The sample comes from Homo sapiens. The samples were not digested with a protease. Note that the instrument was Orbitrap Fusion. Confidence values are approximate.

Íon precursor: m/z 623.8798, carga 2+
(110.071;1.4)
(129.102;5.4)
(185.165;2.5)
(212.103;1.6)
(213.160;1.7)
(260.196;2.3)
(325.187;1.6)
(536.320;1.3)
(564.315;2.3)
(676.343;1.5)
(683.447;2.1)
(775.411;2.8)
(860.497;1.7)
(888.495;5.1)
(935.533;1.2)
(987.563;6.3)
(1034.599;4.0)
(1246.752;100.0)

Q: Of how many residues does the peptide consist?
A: Residue count: 11.

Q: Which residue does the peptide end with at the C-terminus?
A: Residue: leucine or isoleucine (L/I).

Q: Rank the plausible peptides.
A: VLVDHPNIVKL, confident, 99%

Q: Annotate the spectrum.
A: 110.071 -> H immonium, 185.165 -> a2, 213.160 -> b2, 260.196 -> y2, 325.187 -> internal PNI, 536.320 -> a5, 564.315 -> b5, 683.447 -> y6, 775.411 -> b7, 860.497 -> a8, 888.495 -> b8, 935.533 -> y8, 987.563 -> b9, 1034.599 -> y9, 1246.752 -> precursor